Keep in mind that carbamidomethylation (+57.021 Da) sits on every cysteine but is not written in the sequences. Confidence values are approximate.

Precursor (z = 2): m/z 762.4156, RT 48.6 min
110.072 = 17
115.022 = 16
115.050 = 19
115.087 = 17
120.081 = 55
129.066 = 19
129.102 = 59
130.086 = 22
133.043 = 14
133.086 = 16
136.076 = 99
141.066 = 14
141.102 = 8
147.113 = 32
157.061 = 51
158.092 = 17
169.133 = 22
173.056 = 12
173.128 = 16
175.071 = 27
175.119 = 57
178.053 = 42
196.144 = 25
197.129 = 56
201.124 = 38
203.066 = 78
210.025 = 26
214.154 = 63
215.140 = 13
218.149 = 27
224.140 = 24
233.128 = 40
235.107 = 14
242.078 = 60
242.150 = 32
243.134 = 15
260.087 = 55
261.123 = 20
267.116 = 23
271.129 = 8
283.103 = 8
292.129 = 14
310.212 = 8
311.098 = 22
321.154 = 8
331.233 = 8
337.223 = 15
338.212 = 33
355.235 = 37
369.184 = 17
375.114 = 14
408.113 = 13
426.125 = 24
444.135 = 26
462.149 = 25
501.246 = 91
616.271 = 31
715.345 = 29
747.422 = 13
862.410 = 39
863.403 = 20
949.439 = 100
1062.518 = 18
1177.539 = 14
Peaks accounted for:
129.102 → y1-18
130.086 → y1-17
136.076 → Y immonium
147.113 → y1
201.124 → y2-17
214.154 → a2
218.149 → y2
224.140 → b2-18
242.150 → b2
331.233 → y3
337.223 → b3-18
355.235 → b3
747.422 → y7
Sequences that fit:
1. QLLMYQSDLTLAK | strong
Modified residues: none | Elemental formula: C68H114N16O21S | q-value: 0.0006 | Residues whose order the peaks leave open: Q1-L2, M4-Q6, S7-T10

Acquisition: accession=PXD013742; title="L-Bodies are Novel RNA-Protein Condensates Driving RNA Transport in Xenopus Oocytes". The origin of the sample is Xenopus laevis. Experimental condition: material: oocyte lysate, cross-linked, size-exclusion void-volume fractions; time: stage II oocyte. The protein sample was treated with trypsin for digestion. Mass spectrometer used: Q Exactive.